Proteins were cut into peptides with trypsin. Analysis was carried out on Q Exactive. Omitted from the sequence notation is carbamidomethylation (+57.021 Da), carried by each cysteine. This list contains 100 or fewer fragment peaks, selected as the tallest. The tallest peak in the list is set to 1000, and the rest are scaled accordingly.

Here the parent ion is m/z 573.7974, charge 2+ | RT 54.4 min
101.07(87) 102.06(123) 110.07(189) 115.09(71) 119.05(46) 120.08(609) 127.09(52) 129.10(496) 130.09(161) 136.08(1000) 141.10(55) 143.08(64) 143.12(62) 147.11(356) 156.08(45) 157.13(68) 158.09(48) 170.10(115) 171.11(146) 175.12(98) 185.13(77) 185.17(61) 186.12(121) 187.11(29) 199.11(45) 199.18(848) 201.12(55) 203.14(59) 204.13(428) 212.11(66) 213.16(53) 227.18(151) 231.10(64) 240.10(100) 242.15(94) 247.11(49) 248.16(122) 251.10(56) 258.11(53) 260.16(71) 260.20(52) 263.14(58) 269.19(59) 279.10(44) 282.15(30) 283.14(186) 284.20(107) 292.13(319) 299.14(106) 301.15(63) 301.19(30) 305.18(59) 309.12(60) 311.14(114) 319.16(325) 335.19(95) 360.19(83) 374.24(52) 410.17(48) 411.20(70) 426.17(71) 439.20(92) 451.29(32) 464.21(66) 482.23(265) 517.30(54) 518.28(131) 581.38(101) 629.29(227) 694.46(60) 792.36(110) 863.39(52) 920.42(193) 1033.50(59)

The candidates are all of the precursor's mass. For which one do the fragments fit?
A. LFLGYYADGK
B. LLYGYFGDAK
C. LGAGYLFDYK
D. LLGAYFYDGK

Candidate D.

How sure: very high, 99%
Fragment matches: 120.08 = imm(F) | 129.10 = y1-H2O | 130.09 = y1-NH3 | 136.08 = imm(Y) | 143.12 = int(LG-CO) | 147.11 = y1 | 171.11 = int(LG) | 186.12 = y2-H2O | 187.11 = y2-NH3 | 199.18 = a2 | 204.13 = y2 | 227.18 = b2 | 242.15 = int(LGA) | 251.10 = int(YD-CO) | 279.10 = int(YD) | 283.14 = int(YF-CO) | 284.20 = b3 | 292.13 = int(GAY) | 301.15 = y3-H2O | 311.14 = int(YF) | 319.16 = y3 | 426.17 = int(FYD) | 439.20 = int(GAYF) | 464.21 = y4-H2O | 482.23 = y4 | 629.29 = y5 | 792.36 = y6 | 863.39 = y7 | 920.42 = y8 | 1033.50 = y9